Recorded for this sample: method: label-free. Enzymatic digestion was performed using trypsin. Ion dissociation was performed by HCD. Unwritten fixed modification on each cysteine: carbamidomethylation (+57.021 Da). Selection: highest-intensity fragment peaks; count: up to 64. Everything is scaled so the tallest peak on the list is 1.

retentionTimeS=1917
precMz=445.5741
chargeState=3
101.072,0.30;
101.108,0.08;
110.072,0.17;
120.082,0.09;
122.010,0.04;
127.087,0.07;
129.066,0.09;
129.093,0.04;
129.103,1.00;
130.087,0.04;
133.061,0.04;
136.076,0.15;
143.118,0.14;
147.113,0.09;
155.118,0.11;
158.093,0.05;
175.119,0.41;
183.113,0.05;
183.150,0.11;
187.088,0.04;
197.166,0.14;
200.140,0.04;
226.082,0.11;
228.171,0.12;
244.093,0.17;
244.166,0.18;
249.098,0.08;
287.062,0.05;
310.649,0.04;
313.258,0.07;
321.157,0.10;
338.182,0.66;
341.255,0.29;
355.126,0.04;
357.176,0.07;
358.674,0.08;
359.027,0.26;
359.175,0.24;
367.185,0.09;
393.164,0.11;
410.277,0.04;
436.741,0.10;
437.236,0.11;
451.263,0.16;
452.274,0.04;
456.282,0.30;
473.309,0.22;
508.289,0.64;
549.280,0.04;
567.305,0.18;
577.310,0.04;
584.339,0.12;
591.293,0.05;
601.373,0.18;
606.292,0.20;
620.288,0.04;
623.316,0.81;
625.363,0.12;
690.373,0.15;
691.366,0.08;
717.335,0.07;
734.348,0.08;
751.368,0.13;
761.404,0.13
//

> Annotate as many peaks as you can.
y1 +R (175.119), y2 +Y (338.182), y3 +L (451.263), y4 +G (508.289), y5 +N[Deamidated] (623.316), y6 +Q (751.368), b2 +KV (228.171), b3 +I (341.255), b4 +D (456.282), b5 +Q (584.339), y1-NH3 (158.093), y2-NH3 (321.157), y5-NH3 (606.292), y6-NH3 (734.348), a1 (101.108), a3 (313.258), int DQ (244.093), int IDQ (357.176), imm(Q) (101.072), imm(Y) (136.076)

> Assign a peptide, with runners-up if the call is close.
KVIDQQN[Deamidated]GLYR
Chance of being right: 99%

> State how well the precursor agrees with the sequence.
Compared with the calculated m/z (445.5736), the error amounts to +1.1 ppm.

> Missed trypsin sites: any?
1 in total, after K1.

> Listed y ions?
y1, y2, y3, y4, y5 and y6.

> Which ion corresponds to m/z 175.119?
The signal at m/z 175.119 corresponds to y1, namely the last residue (R), charge 1+.